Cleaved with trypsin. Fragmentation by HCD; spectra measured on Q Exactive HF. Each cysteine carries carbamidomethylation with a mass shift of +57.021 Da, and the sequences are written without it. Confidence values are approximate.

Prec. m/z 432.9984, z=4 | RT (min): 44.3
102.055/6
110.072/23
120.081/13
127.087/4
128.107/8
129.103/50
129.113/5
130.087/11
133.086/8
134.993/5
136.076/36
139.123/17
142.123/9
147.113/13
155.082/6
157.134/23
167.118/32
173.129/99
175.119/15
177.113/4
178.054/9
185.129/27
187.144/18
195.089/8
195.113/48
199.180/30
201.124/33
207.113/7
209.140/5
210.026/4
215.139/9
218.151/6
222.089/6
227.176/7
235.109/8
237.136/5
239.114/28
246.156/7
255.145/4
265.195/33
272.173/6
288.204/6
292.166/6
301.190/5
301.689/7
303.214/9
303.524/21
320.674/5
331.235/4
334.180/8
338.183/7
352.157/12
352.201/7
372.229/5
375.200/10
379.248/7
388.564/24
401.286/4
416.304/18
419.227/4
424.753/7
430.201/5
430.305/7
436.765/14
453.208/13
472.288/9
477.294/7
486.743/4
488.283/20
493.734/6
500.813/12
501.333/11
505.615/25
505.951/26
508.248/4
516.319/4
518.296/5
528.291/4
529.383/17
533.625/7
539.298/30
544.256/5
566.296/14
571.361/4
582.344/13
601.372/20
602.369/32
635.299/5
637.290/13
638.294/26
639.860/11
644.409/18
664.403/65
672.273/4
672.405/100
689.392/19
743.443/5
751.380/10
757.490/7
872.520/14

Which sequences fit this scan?
ITHVDYKDLDLLRK (99%)

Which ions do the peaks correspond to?
110.072 → imm H
129.103 → y1-H2O
129.113 → imm R
130.087 → y1-NH3
136.076 → imm Y
147.113 → y1
187.144 → a2
215.139 → b2
265.195 → y4 2+
303.214 → y2
338.183 → THV internal
352.201 → b3
379.248 → y6 2+
388.564 → y9 3+
436.765 → y7 2+
453.208 → THVD internal
486.743 → b8 2+
500.813 → y8 2+
505.615 → y12 3+
505.951 → y12 3+ iso1
528.291 → b13 3+
529.383 → y4
539.298 → y13 3+
566.296 → b5
582.344 → y9 2+
639.860 → y10 2+
644.409 → y5
689.392 → y11 2+
757.490 → y6
872.520 → y7